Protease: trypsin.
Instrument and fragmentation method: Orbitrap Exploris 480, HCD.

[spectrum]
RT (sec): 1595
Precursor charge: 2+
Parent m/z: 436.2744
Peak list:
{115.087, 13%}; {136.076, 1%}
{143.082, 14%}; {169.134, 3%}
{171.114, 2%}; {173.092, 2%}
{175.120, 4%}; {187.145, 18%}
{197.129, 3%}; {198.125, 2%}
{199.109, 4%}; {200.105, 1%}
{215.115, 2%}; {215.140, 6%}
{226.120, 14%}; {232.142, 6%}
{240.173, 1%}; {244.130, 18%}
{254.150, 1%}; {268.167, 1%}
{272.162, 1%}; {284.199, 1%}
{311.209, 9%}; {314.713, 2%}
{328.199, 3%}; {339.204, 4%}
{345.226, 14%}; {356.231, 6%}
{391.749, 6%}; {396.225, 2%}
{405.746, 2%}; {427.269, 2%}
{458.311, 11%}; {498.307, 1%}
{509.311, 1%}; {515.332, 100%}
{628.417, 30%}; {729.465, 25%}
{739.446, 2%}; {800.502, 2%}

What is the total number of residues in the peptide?
Peptide length = 9 residues.

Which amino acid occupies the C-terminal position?
It is arginine (R).

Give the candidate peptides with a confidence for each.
{"AATLGILGR": "almost certain"}

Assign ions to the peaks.
a2 at 115.087; b2 at 143.082; internal LG at 171.114; internal AT at 173.092; y1 at 175.120; internal TL-CO at 187.145; internal TL-H2O at 197.129; y2-NH3 at 215.115; internal TL at 215.140; b3-H2O at 226.120; y2 at 232.142; b3 at 244.130; internal TLG-H2O at 254.150; internal TLG at 272.162; internal LGI at 284.199; y6++ at 314.713; y3-NH3 at 328.199; b4-H2O at 339.204; y3 at 345.226; y7-H2O++ at 356.231; y8-H2O++ at 391.749; b5-H2O at 396.225; precursor-H2O++ at 427.269; y4 at 458.311; y5-NH3 at 498.307; b6-H2O at 509.311; y5 at 515.332; y6 at 628.417; y7 at 729.465; y8 at 800.502

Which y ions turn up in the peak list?
y1, y2, y3, y4, y5, y6, y7 and y8.

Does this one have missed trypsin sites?
Count: 0.

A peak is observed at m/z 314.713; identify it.
m/z 314.713 is identified as y6++, representing the last 6 residues (LGILGR), charge 2+.